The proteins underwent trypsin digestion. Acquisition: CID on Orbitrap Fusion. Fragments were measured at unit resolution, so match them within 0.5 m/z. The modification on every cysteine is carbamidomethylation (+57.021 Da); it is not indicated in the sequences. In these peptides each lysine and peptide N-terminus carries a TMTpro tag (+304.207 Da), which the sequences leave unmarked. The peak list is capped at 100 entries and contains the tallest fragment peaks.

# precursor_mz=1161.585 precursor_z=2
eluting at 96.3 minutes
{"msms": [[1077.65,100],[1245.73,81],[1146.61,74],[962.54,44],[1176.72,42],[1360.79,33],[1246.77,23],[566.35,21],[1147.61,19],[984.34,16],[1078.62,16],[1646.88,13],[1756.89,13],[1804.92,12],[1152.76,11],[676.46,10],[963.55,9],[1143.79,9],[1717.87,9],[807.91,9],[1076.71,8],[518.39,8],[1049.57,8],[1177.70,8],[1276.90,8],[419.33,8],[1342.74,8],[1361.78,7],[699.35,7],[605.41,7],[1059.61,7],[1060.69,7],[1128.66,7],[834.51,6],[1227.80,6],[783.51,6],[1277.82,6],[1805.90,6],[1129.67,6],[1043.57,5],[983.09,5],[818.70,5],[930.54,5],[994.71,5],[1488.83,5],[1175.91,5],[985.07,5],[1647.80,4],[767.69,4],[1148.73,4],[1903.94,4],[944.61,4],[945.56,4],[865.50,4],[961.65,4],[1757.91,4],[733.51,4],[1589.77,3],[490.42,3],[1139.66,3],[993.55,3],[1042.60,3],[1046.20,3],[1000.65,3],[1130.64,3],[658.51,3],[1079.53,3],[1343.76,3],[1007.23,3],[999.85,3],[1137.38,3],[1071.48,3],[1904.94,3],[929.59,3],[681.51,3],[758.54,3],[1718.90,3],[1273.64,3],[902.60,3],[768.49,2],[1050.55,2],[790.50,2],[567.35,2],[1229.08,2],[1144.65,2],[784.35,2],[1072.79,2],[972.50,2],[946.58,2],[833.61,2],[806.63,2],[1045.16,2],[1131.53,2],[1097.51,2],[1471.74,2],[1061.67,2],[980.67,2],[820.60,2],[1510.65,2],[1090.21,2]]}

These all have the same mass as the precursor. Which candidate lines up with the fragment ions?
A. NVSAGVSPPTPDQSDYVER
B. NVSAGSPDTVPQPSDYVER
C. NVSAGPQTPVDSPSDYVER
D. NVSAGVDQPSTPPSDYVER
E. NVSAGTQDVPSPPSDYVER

Candidate E. Totals of matched b and y ions: 15 for A, 19 for B, 17 for C, 18 for D and 26 for E.

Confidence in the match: secure
Assignments:
1077.65 → b8
1245.73 → y11
1146.61 → y10
962.54 → y8
1176.72 → b9
1360.79 → y12 or b11
1246.77 → y11 isotope
566.35 → y4
1147.61 → y10 isotope
1078.62 → b8 isotope
1646.88 → y15
1756.89 → b15
1804.92 → y17
1152.76 → parent-H2O++
676.46 → b4
963.55 → y8 isotope
1717.87 → y16
518.39 → b2
1049.57 → y9
1177.70 → b9 isotope
419.33 → b1
605.41 → b3
1059.61 → b8-H2O
1128.66 → y10-H2O
834.51 → b6
1805.90 → y17 isotope
1488.83 → y13
1647.80 → y15 isotope
1903.94 → y18
865.50 → y7
1757.91 → b15 isotope
733.51 → b5
1589.77 → y14
490.42 → a2
658.51 → b4-H2O
1904.94 → y18 isotope
1718.90 → y16 isotope
1273.64 → b10
1050.55 → y9 isotope
567.35 → y4 isotope
806.63 → a6
1471.74 → y13-NH3